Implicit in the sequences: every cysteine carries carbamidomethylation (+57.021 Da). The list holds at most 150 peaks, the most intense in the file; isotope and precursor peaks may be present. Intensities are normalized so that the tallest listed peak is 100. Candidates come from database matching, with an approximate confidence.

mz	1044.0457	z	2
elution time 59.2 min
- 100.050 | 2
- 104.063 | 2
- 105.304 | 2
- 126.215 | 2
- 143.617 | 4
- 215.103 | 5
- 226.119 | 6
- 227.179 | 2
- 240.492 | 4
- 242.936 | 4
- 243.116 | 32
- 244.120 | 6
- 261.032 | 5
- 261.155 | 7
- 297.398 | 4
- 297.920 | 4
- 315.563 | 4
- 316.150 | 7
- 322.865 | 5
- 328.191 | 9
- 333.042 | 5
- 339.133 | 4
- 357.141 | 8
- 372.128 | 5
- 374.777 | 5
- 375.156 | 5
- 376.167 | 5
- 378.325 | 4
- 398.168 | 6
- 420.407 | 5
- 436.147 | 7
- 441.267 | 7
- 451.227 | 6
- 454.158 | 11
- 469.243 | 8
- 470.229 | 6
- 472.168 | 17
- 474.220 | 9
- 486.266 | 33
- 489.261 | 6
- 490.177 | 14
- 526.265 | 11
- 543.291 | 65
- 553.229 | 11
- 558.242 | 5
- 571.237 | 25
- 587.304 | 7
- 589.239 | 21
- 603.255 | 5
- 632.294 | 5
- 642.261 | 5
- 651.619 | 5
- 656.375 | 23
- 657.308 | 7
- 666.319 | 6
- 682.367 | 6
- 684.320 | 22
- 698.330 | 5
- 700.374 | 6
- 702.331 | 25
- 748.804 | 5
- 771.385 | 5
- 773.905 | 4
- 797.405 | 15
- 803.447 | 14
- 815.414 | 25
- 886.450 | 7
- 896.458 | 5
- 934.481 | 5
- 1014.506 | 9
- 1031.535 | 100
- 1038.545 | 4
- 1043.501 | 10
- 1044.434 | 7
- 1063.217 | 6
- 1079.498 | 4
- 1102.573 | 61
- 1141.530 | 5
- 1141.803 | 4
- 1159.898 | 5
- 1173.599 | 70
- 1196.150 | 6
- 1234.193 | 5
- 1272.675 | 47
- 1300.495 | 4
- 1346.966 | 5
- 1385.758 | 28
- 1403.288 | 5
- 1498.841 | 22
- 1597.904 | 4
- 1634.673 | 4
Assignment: DGTTDVLLVAAPMFLGPQNK
Conf.: 99%
Chemical formula: C93H151N23O29S | Monoisotopic mass: 2086.0769 Da | Mass error: -0.0 ppm | Intensity explained: 68% | Bonds covered: 13 of 19 | Measured neutral mass: 2086.077 Da | Order taken from the database: D1-D5, P17-Q18, N19-K20
Labelled peaks:
261.16: y2
486.27: y4
543.29: y5
656.38: y6
803.45: y7
934.48: y8
1031.54: y9
1102.57: y10
1173.60: y11
587.30: y11^2
1272.68: y12
1385.76: y13
1498.84: y14
1597.90: y15
490.18: b5
589.24: b6
702.33: b7
815.41: b8
469.24: y4-NH3
526.27: y5-NH3
1014.51: y9-NH3
357.14: b4-H2O
472.17: b5-H2O
571.24: b6-H2O
684.32: b7-H2O
797.41: b8-H2O
1038.55: b11-H2O
215.10: internal DV
226.12: internal PQ
316.15: internal TDV
376.17: internal PMF
441.27: internal DVLL

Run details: The sample: run type: standard. Dissociation method: HCD. Origin: chemical peptide synthesis.